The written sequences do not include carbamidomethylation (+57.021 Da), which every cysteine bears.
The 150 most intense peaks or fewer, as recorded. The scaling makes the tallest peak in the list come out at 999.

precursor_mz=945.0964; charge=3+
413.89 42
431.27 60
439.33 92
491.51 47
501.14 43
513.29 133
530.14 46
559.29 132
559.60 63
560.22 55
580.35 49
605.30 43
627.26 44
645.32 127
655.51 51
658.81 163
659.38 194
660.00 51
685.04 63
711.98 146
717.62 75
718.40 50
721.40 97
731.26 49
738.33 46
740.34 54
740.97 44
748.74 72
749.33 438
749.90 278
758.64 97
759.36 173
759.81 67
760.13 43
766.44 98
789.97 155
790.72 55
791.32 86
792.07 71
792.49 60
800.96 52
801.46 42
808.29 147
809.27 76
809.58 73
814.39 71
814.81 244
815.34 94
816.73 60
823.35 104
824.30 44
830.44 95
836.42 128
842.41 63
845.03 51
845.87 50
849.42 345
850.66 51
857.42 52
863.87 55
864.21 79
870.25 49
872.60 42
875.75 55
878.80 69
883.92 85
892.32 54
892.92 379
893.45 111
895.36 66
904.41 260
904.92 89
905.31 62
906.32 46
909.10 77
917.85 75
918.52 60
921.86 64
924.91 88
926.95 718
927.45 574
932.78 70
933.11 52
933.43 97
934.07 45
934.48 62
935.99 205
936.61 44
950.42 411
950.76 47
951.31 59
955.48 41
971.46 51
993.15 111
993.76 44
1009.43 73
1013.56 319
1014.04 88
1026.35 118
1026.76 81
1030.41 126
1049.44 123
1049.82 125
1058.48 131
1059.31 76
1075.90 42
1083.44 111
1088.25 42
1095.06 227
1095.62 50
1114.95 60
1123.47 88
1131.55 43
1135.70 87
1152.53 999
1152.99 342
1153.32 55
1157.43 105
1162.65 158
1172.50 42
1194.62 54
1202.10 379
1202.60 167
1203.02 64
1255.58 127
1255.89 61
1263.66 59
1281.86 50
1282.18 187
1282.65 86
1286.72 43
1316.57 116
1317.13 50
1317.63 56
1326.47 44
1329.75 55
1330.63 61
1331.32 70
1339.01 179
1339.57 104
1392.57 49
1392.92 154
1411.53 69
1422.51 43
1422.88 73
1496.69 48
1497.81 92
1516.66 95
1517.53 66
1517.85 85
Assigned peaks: 721.40 [y6], 849.42 [y8 +GA], 950.42 [y9 +T], 1049.44 [y10 +V], 1162.65 [y11 +L], 711.98 [y13++ +PY], 789.97 [y14++ +R], 904.41 [y17++ +GGD], 1013.56 [y19++ +FA], 1095.06 [y20++ +Y], 1152.53 [y21++ +D], 1202.10 [y22++ +V], 1282.18 [y23++ +C], 1339.01 [y24++ +N], 431.27 [b4], 530.14 [b5 +V], 645.32 [b6 +D], 808.29 [b7 +Y], 955.48 [b8 +F], 1026.35 [b9 +A], 1083.44 [b10 +G], 1255.58 [b12 +GD], 1411.53 [b13 +R], 836.42 [b15++ +PY], 892.92 [b16++ +L], 993.15 [b18++ +VT], 513.29 [b5-NH3], 791.32 [b7-NH3], 1123.47 [b11-NH3], 883.92 [b16-H2O++], 927.45 [a8], 933.43 [y9-NH3 or b17-H2O++], 809.27 [b7 iso1]
Best match: GVNCVDYFAGGDRPYLVTGADDNMVK, probability 0.99
Modifications: only the fixed ones | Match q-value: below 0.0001 | From protein: Coatomer subunit beta' (AB1Y20_023666, A0AB34JF09) | Position in protein: 187-212 | Observed mass: 2832.267 Da

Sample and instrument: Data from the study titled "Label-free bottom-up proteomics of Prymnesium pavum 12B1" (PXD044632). organism=Prymnesium parvum. Recorded for this sample: strain: 12B1; material: lyophilized cell pellet; extract: tryptic peptides (urea/SDS lysate). For digestion, trypsin was used. Instrument = Orbitrap Fusion; fragmentation = CID. MS2 resolution: low (0.5 m/z tolerance).